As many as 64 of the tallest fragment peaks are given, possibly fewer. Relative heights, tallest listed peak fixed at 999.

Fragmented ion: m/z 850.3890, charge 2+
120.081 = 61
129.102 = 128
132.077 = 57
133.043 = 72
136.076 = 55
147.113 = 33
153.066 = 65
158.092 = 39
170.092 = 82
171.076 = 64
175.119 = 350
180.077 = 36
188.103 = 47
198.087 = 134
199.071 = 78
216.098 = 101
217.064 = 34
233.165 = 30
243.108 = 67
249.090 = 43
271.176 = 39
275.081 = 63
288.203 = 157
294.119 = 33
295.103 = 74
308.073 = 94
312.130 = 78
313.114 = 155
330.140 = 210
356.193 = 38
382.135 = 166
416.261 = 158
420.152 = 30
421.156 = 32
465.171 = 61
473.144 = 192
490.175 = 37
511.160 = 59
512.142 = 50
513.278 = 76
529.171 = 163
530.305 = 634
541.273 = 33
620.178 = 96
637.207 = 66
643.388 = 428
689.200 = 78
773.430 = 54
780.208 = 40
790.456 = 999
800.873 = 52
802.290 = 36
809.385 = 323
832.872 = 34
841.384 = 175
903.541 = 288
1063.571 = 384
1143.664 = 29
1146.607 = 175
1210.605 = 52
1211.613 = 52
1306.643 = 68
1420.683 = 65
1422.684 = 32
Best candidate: QSNC[+57.0215]M[+15.9949]C[+57.0215]IFINQIR [0.99]
Modifications: carbamidomethylation on C4, oxidation on M5 and carbamidomethylation on C6
Elemental formula: C69H114N22O22S3
Calculated monoisotopic mass: 1698.7640 Da
Mass error: -0.3 ppm
Explained intensity: 76%
Bond coverage: 11 of 12
Protein match: Protein RecA (recA, B6ENH8)
Taxon: Aliivibrio salmonicida
Residues whose order the peaks leave open: Q1-S2
Fragment assignments:
175.12 → y1
288.20 → y2
416.26 → y3
530.31 → y4
643.39 → y5
790.46 → y6
903.54 → y7
1063.57 → y8
1210.61 → y9
216.10 → b2
330.14 → b3
490.18 → b4
637.21 → b5
158.09 → y1-17
271.18 → y2-17
513.28 → y4-17
773.43 → y6-17
1146.61 → y9-64
1306.64 → y10-64
1420.68 → y11-64
198.09 → b2-18
199.07 → b2-17
312.13 → b3-18
313.11 → b3-17
473.14 → b4-17
620.18 → b5-17
780.21 → b6-17
188.10 → a2
841.38 → p-18^2
243.11 → int. NQ
275.08 → int. NC[+57.0215]
308.07 → int. C[+57.0215]M[+15.9949]
356.19 → int. INQ
421.16 → int. M[+15.9949]C[+57.0215]I
120.08 → immonium F
133.04 → immonium C(cam)
1211.61 → y9 13C

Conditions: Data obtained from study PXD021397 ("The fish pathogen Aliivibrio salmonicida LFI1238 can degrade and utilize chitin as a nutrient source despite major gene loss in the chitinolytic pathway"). The analysed material came from Aliivibrio salmonicida LFI1238. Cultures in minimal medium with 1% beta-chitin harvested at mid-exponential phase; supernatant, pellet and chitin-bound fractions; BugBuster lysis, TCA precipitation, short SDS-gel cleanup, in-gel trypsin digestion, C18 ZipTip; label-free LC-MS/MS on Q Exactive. The sample: strain: LFI1238; medium: minimal medium with 1% beta-chitin as sole carbon source; time: mid-exponential phase. Protein digestion was performed with trypsin. The measurements used Q Exactive as the mass spectrometer and HCD for fragmentation.